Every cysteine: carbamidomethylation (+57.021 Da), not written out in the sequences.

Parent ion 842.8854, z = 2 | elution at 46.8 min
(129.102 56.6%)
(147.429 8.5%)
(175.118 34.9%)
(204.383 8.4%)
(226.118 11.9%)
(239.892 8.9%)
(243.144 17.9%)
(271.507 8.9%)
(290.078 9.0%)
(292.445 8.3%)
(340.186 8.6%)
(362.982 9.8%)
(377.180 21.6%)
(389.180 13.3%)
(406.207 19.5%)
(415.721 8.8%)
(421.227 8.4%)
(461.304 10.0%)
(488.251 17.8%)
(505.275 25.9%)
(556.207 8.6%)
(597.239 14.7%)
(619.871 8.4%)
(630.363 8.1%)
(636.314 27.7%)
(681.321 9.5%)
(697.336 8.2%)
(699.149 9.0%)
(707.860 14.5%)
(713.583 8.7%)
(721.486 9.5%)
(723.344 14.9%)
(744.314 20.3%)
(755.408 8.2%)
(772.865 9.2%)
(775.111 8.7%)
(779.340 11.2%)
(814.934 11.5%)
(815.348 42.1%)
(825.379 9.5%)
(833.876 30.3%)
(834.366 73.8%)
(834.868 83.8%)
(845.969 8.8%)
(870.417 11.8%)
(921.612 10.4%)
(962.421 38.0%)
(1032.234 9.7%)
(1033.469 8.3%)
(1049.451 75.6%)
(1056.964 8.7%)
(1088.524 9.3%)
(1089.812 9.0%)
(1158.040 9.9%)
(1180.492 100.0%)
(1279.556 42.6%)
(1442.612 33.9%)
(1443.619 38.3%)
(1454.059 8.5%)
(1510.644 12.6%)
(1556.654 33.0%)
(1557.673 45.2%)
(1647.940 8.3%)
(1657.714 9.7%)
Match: KNYVMSFAFCFDR, 99%
Monoisotopic mass: 1683.7538 Da
Matched intensity: 67%
Measured neutral mass: 1683.756 Da
Residues the ladder does not order: C10-D12
Ions assigned:
1180.49 y9
834.87 precursor-NH3²⁺ M+1
1049.45 y8
834.37 precursor-NH3²⁺
1279.56 y10
815.35 y6
1443.62 y11 M+1
962.42 y7
175.12 y1
1442.61 y11
1556.65 y12
833.88 precursor-H2O²⁺
636.31 b5
505.28 b4
377.18 int NYV
744.31 y5
406.21 b3
243.14 b2
488.25 b4-NH3
723.34 b6
597.24 y4
389.18 b3-NH3
1510.64 b12
226.12 b2-NH3
870.42 b7
1088.52 b9

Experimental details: Experimental condition: run type: standard. Spectra were acquired by HCD fragmentation. The sample consists of synthetic peptides.